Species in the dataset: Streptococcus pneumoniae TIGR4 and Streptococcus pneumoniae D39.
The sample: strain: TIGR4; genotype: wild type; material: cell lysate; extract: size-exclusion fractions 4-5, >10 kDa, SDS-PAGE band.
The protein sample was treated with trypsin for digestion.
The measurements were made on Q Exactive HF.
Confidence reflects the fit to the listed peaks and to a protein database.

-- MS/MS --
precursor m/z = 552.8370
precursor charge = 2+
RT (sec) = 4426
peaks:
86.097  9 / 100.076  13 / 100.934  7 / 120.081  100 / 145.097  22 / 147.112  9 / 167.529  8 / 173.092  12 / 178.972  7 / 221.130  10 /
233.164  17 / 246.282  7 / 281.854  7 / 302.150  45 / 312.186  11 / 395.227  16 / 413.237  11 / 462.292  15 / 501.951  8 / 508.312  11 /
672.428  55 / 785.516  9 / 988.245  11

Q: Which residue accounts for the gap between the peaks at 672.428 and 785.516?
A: The spacing of 113.088 matches leucine or isoleucine (L/I), whose residue mass is 113.084.

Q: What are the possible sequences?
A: ATFLPLTTIK (confidence 0.99)

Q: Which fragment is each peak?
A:
m/z 86.097: Imm-L/I
m/z 120.081: Imm-F
m/z 145.097: a2
m/z 147.112: y1
m/z 173.092: b2
m/z 302.150: b3-18
m/z 413.237: internal PLTT
m/z 462.292: y4
m/z 508.312: y9-18^2+
m/z 672.428: y6
m/z 785.516: y7

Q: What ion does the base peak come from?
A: The peak at m/z 120.081 belongs to Imm-F, i.e. the immonium ion of phenylalanine.

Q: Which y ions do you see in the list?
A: y1, y4, y6 and y7.